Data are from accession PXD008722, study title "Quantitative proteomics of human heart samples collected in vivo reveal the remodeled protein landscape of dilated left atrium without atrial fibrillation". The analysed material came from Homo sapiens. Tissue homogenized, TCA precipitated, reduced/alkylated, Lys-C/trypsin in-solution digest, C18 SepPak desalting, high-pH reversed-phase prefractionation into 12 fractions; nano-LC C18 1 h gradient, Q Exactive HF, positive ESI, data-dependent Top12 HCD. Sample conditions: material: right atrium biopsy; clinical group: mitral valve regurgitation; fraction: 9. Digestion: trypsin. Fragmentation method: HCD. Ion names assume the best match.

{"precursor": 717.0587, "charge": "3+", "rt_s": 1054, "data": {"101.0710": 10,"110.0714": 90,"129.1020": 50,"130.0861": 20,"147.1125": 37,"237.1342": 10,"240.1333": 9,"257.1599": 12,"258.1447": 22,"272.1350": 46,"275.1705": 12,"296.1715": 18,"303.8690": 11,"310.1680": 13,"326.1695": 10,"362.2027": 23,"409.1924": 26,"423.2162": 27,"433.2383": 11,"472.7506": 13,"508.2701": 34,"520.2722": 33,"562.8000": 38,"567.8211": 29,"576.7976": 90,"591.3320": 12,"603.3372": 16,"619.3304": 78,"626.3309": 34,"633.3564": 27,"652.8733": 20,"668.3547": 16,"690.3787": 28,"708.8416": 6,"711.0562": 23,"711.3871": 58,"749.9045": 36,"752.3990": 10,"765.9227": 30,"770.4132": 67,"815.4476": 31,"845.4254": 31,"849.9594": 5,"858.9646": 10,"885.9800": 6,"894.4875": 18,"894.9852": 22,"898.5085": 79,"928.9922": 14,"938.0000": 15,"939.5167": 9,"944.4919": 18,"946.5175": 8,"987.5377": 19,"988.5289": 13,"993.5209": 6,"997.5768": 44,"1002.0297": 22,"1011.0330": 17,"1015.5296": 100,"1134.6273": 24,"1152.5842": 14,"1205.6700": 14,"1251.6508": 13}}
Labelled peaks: 147.1125 y1 +K, 275.1705 y2 +Q, 362.2027 y3 +S, 433.2383 y4 +A, 520.2722 y5 +S, 633.3564 y6 +L, 770.4132 y7 +H, 898.5085 y8 +K, 997.5768 y9 +V, 1134.6273 y10 +H, 567.8211 y10++, 1205.6700 y11 +A, 603.3372 y11++, 652.8733 y12++ +V, 765.9227 y14++ +PE, 939.5167 y17++ +HPL, 272.1350 b2 +RD, 409.1924 b3 +H, 619.3304 b5 +PL, 310.1680 b5++, 845.4254 b7 +PE, 423.2162 b7++, 944.4919 b8 +V, 472.7506 b8++, 1015.5296 b9 +A, 508.2701 b9++, 1152.5842 b10 +H, 576.7976 b10++, 1251.6508 b11 +V, 626.3309 b11++, 690.3787 b12++ +K, 815.4476 b14++ +HL, 858.9646 b15++ +S, 894.4875 b16++ +A, 938.0000 b17++ +S, 1002.0297 b18++ +Q, 129.1020 y1-H2O, 130.0861 y1-NH3, 257.1599 y2-H2O, 258.1447 y2-NH3, 752.3990 y7-H2O, 749.9045 b13-H2O++, 849.9594 b15-H2O++, 928.9922 b17-H2O++, 993.5209 b18-NH3++, 591.3320 a5, 987.5377 a9, 711.0562 parent-H2O+++, 711.3871 parent-NH3+++, 237.1342 internal HV, 326.1695 internal PEV, 101.0710 imm Q, 110.0714 imm H, 894.9852 b16++ 13C
Peptide: RDHPLPEVAHVKHLSASQK
Confidence: 99%
Next best: none in contention
PTMs: none; Error: -0.4 ppm; Bond coverage: 15 of 18; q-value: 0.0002; Taxon: Homo sapiens; Observed mass: 2148.154 Da; Order taken from the database: R1-D2, P4-L5, P6-E7